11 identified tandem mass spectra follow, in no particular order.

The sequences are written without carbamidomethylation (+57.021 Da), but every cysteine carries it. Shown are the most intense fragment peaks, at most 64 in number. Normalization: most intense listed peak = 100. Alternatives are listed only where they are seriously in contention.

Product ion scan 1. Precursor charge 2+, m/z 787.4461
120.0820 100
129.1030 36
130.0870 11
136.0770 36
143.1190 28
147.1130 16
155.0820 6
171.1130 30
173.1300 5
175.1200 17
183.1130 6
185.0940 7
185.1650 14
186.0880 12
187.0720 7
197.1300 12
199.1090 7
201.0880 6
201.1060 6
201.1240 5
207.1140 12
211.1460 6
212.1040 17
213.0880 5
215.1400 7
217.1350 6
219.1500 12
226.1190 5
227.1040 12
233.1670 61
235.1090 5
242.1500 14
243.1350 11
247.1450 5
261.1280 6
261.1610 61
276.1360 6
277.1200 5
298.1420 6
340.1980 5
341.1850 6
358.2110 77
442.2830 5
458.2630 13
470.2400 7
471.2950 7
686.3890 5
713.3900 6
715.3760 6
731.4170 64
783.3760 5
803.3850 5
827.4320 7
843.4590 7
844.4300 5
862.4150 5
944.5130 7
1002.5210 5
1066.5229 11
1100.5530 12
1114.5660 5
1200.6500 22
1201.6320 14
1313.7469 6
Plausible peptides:
1. FLIGAQNVPYLPNK - secure
Ion assignments: 147.11 y1 | 358.21 y3 | 471.30 y4 | 731.42 y6 | 944.51 y8 | 1200.65 y11 | 261.16 b2 | 843.46 b8 | 1313.75 b12 | 129.10 y1-H2O | 130.09 y1-NH3 | 340.20 y3-H2O | 341.19 y3-NH3 | 233.17 a2 | 143.12 int(IG-CO) | 171.11 int(IG) | 197.13 int(VP) | 211.15 int(LP) | 212.10 int(PN) | 242.15 int(IGA) | 120.08 imm F | 136.08 imm Y

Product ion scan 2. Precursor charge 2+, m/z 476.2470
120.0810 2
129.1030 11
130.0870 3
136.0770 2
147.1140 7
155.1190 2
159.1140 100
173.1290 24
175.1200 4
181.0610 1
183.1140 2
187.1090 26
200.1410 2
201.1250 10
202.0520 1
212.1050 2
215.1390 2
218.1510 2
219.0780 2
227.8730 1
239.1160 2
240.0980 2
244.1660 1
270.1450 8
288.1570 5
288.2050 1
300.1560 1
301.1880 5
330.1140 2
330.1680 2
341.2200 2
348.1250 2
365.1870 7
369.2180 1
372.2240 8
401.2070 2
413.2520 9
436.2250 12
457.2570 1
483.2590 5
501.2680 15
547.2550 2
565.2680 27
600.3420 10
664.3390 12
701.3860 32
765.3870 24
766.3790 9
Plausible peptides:
1. SVTVEAM[+15.9949]AK - secure
Ion assignments: 147.11 y1 | 218.15 y2 | 365.19 y3 | 436.23 y4 | 565.27 y5 | 664.34 y6 | 765.39 y7 | 187.11 b2 | 288.16 b3 | 129.10 y1-H2O | 130.09 y1-NH3 | 200.14 y2-H2O | 201.13 y2-NH3 | 301.19 y3-CH4SO | 372.22 y4-CH4SO | 501.27 y5-CH4SO | 547.26 y5-H2O | 600.34 y6-CH4SO | 701.39 y7-CH4SO | 270.15 b3-H2O | 369.22 b4-H2O | 159.11 a2 | 300.16 int(VEA) | 330.11 int(EAM[+15.9949]-H2O) | 330.17 int(TVE) | 348.13 int(EAM[+15.9949]) | 401.21 int(TVEA)

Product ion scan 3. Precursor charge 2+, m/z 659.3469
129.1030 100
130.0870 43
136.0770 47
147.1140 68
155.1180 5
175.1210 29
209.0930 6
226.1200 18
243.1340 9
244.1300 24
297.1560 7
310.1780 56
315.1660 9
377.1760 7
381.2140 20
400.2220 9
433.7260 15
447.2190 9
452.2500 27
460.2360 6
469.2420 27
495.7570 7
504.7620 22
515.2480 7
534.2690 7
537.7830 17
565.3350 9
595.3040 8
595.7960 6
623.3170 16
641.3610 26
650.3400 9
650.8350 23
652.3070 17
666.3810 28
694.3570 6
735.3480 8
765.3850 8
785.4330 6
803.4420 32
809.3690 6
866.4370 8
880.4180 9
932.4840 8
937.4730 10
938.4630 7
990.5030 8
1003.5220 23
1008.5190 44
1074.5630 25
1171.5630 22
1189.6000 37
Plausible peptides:
1. KDAAEHTLAAYK - secure
Ion assignments: 147.11 y1 | 310.18 y2 | 381.21 y3 | 452.25 y4 | 565.34 y5 | 666.38 y6 | 803.44 y7 | 932.48 y8 | 1003.52 y9 | 1074.56 y10 | 537.78 y10++ | 1189.60 y11 | 595.30 y11++ | 244.13 b2 | 315.17 b3 | 515.25 b5 | 652.31 b6 | 377.18 b7++ | 866.44 b8 | 433.73 b8++ | 937.47 b9 | 469.24 b9++ | 1008.52 b10 | 504.76 b10++ | 1171.56 b11 | 129.10 y1-H2O | 130.09 y1-NH3 | 785.43 y7-H2O | 226.12 b2-H2O | 297.16 b3-H2O | 735.35 b7-H2O | 460.24 b9-H2O++ | 990.50 b10-H2O | 495.76 b10-H2O++ | 650.34 p-H2O++ | 650.84 p-NH3++ | 136.08 imm Y

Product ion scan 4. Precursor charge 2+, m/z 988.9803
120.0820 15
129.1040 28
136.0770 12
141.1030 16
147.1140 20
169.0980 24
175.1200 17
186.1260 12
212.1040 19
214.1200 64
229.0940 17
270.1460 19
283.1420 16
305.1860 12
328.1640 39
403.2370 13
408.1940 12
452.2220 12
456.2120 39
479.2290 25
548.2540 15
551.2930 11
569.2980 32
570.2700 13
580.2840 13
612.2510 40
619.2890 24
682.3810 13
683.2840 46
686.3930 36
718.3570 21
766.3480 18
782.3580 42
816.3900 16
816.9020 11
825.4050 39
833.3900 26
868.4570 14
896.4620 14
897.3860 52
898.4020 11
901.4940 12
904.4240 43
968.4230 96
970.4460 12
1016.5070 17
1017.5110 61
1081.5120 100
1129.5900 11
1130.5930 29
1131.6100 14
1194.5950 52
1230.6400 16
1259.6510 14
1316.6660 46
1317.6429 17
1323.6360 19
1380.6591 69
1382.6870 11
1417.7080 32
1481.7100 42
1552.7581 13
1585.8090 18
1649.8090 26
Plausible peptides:
1. VNNPATGEIIADVACM[+15.9949]GTK - secure
Ion assignments: 147.11 y1 | 305.19 y3 | 452.22 y4 | 612.25 y5 | 683.28 y6 | 782.36 y7 | 897.39 y8 | 968.42 y9 | 1081.51 y10 | 1194.60 y11 | 1323.64 y12 | 1380.66 y13 | 1481.71 y14 | 1552.76 y15 | 1649.81 y16 | 825.41 y16++ | 214.12 b2 | 328.16 b3 | 896.46 b9 | 129.10 y1-H2O | 548.25 y5-CH4SO | 619.29 y6-CH4SO | 718.36 y7-CH4SO | 833.39 y8-CH4SO | 904.42 y9-CH4SO | 1017.51 y10-CH4SO | 1130.59 y11-CH4SO | 1316.67 y13-CH4SO | 1417.71 y14-CH4SO | 1585.81 y16-CH4SO | 816.39 y16-H2O++ | 408.19 b4-NH3 | 479.23 b5-NH3 | 580.28 b6-NH3 | 766.35 b8-NH3 | 186.13 a2 | 868.46 a9 | 141.10 int(PA-CO) | 169.10 int(PA) | 212.10 int(NP) | 229.09 int(NN) | 270.15 int(PAT) | 283.14 int(NPA) | 456.21 int(PATGE) | 569.30 int(PATGEI)

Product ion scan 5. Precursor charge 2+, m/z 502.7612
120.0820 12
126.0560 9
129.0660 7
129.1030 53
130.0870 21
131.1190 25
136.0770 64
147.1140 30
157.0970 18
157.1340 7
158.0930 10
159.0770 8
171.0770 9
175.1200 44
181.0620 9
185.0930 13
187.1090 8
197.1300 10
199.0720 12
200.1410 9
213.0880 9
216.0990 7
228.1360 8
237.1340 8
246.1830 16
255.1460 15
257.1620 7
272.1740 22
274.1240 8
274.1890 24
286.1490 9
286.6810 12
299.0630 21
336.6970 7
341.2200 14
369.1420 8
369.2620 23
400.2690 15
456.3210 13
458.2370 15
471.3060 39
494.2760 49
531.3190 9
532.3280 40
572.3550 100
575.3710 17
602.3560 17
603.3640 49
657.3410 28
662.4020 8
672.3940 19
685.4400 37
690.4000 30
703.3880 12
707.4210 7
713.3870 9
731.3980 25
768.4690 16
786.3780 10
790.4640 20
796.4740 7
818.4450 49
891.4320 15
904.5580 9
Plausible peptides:
1. LCEAGEVVK - probable
Ion assignments: 147.11 y1 | 246.18 y2 | 531.32 y5 | 602.36 y6 | 731.40 y7 | 891.43 y8 | 274.12 b2 | 129.10 y1-H2O | 130.09 y1-NH3 | 713.39 y7-H2O

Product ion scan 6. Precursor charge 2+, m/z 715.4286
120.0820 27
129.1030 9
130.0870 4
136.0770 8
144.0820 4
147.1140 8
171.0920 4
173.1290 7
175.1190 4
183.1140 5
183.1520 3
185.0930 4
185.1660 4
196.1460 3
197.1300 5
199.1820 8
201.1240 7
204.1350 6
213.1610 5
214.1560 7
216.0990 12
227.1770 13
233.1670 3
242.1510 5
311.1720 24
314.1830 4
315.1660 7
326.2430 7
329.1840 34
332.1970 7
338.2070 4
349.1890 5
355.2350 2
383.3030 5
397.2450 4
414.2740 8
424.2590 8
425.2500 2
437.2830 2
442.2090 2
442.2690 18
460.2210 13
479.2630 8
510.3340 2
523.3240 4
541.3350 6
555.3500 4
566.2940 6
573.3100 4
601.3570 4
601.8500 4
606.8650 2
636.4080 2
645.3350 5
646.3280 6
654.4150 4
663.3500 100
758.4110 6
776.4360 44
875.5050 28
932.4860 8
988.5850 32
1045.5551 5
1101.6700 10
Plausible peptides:
1. LSQILVLPSFQGK - secure
Ion assignments: 147.11 y1 | 204.14 y2 | 332.20 y3 | 479.26 y4 | 566.29 y5 | 663.35 y6 | 776.44 y7 | 875.51 y8 | 988.59 y9 | 1101.67 y10 | 201.12 b2 | 329.18 b3 | 442.27 b4 | 555.35 b5 | 654.42 b6 | 129.10 y1-H2O | 130.09 y1-NH3 | 314.18 y3-H2O | 315.17 y3-NH3 | 645.34 y6-H2O | 646.33 y6-NH3 | 758.41 y7-H2O | 606.87 y11-NH3++ | 183.11 b2-H2O | 311.17 b3-H2O | 424.26 b4-H2O | 636.41 b6-H2O | 173.13 a2 | 414.27 a4 | 185.09 int(PS) | 185.17 int(LV-CO) | 199.18 int(IL-CO) | 213.16 int(LV) | 214.16 int(QI-CO) | 216.10 int(SQ) | 227.18 int(IL) | 242.15 int(QI) | 326.24 int(ILV) | 355.24 int(QIL) | 397.25 int(VLPS) | 460.22 int(PSFQ) | 120.08 imm F

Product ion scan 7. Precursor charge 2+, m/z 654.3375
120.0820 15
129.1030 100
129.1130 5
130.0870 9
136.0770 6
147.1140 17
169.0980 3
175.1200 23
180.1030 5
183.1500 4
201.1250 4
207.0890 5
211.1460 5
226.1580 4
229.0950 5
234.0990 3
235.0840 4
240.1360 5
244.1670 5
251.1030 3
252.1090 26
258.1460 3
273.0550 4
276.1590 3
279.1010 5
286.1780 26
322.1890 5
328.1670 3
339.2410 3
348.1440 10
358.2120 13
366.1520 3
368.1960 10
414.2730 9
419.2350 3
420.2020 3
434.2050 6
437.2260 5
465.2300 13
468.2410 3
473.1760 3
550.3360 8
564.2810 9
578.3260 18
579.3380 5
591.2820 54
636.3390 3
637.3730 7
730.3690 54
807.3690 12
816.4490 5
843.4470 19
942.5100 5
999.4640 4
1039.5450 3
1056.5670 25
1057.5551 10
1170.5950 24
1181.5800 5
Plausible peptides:
1. HNNVIPSSHFR - secure
Ion assignments: 175.12 y1 | 322.19 y2 | 730.37 y6 | 843.45 y7 | 942.51 y8 | 1056.57 y9 | 1170.60 y10 | 252.11 b2 | 366.15 b3 | 1039.55 y9-NH3 | 234.10 b2-H2O | 235.08 b2-NH3 | 348.14 b3-H2O | 120.08 imm F | 129.11 imm R

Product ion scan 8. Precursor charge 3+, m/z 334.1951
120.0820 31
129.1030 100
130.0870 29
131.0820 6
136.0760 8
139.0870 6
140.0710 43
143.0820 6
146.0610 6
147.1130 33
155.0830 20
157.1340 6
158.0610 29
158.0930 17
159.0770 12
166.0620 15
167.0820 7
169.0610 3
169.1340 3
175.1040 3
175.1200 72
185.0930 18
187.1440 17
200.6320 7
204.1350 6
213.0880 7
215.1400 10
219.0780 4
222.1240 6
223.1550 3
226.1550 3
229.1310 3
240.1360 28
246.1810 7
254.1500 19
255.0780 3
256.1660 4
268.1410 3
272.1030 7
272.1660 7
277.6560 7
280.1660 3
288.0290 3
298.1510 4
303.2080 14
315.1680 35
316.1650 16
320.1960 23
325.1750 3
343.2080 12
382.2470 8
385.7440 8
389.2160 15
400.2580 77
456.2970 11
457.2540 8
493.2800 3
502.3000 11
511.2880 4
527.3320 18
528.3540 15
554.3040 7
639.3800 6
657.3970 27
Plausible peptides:
1. ETIEKPGVK - secure
Ion assignments: 147.11 y1 | 246.18 y2 | 303.21 y3 | 400.26 y4 | 200.63 y4++ | 528.35 y5 | 657.40 y6 | 385.74 y7++ | 129.10 y1-H2O | 130.09 y1-NH3 | 382.25 y4-H2O | 256.17 y5-NH3++ | 639.38 y6-H2O | 320.20 y6-H2O++ | 213.09 b2-H2O | 254.15 int(PGV)

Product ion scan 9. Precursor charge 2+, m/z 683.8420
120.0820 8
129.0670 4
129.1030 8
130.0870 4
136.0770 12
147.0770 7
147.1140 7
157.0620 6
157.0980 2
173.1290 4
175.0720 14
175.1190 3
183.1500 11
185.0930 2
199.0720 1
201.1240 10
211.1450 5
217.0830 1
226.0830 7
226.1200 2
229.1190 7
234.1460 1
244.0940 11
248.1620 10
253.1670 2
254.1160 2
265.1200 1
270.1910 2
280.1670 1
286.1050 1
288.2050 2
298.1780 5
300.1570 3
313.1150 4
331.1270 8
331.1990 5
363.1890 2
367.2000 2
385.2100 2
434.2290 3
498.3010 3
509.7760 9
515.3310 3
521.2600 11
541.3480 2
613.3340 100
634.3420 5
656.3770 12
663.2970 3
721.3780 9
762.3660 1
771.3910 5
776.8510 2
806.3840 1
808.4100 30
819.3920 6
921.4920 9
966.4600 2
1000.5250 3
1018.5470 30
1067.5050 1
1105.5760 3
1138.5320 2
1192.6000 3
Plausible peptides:
1. SSSSPISSISADTK - secure
Ion assignments: 147.11 y1 | 248.16 y2 | 363.19 y3 | 434.23 y4 | 521.26 y5 | 634.34 y6 | 721.38 y7 | 808.41 y8 | 921.49 y9 | 1018.55 y10 | 509.78 y10++ | 1105.58 y11 | 1192.60 y12 | 175.07 b2 | 129.10 y1-H2O | 130.09 y1-NH3 | 1000.53 y10-H2O | 157.06 b2-H2O | 244.09 b3-H2O | 331.13 b4-H2O | 147.08 a2 | 157.10 int(SP-CO) | 173.13 int(IS-CO) | 183.15 int(PI-CO) | 185.09 int(SP) | 199.07 int(DT-H2O) | 201.12 int(IS) | 211.15 int(PI) | 217.08 int(DT) | 280.17 int(SPI-H2O) | 298.18 int(SPI) | 385.21 int(SSPI)

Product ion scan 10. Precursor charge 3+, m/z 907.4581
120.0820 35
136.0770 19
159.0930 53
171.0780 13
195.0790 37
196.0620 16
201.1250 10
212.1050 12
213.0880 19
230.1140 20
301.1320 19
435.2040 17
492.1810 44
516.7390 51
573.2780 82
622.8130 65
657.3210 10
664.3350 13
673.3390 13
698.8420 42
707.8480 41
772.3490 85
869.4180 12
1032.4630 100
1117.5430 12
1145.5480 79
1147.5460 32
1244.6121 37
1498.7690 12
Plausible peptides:
1. RPASNMDPYIVTSMIAETTILWNP - probable
Ion assignments: 230.11 y2 | 657.32 b6 | 772.35 b7 | 435.20 b8++ | 1032.46 b9 | 516.74 b9++ | 1145.55 b10 | 573.28 b10++ | 1244.61 b11 | 622.81 b11++ | 673.34 b12++ | 212.11 y2-H2O | 213.09 y2-NH3 | 664.34 b12-H2O++ | 707.85 b13-H2O++ | 201.13 int(VT) | 301.13 int(WN) | 136.08 imm Y | 159.09 imm W

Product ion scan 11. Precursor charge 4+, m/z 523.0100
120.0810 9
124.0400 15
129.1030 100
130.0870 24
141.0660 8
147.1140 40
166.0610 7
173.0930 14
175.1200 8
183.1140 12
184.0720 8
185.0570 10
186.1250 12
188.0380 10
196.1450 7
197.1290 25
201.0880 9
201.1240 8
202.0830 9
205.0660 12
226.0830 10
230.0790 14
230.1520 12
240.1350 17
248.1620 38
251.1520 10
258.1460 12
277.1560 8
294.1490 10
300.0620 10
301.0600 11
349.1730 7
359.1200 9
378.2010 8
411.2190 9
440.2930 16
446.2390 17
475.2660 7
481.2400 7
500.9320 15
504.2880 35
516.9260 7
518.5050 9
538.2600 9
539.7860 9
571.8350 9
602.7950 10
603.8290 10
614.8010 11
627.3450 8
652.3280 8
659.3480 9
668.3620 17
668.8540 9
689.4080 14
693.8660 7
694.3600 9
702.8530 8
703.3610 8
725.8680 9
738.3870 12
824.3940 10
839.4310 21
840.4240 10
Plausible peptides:
1. QLAENETVKEEEDKGNQK - probable
Ion assignments: 147.11 y1 | 446.24 y4 | 602.80 y10++ | 652.33 y11++ | 702.85 y12++ | 824.39 y14++ | 129.10 y1-H2O | 130.09 y1-NH3 | 258.15 y2-NH3 | 538.26 b5-H2O | 518.51 p-H2O++++ | 703.36 y12++ isotope

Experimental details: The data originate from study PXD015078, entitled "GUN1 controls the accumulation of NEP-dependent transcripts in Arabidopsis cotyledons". The sample was obtained from Arabidopsis thaliana. Digestion of the proteins employed trypsin. Analysis was carried out on Q Exactive.